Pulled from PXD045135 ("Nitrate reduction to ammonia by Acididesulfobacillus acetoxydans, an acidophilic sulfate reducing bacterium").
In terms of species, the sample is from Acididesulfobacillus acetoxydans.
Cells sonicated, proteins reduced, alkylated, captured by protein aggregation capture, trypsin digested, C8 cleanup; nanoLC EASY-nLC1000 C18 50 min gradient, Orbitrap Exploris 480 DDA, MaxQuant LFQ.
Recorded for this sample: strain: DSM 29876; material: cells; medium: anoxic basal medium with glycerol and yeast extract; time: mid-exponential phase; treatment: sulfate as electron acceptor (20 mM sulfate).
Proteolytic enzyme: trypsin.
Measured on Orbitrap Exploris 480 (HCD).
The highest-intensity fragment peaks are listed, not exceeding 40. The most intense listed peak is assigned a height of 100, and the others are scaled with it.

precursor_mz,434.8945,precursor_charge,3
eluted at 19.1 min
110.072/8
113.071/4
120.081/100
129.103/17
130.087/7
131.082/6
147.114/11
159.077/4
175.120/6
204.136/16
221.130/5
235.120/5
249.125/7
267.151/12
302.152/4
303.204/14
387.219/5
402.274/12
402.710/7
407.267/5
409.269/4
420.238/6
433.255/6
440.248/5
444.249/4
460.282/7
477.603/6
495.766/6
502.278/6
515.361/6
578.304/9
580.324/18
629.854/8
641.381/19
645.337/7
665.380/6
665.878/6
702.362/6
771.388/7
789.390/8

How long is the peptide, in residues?
The peptide is 10 residues long.

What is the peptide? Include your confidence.
FFETHPHFLK
Estimated probability: 99%

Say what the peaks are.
{"y1": 147.11, "y3": 407.27, "y3++": 204.14, "y5": 641.38, "y7++": 440.25, "y9++": 578.30, "y1-H2O": 129.10, "y1-NH3": 130.09, "y8-H2O++": 495.77, "a2": 267.15, "internal HP": 235.12, "H immonium": 110.07, "F immonium": 120.08}
Likely co-fragmented peptide: LRYPDGSLVVGK/3 at m/z 435.25, with y3 303.20, y4 402.27, b3 433.26, y5 515.36, b5 645.34, b6 702.36, b7 789.39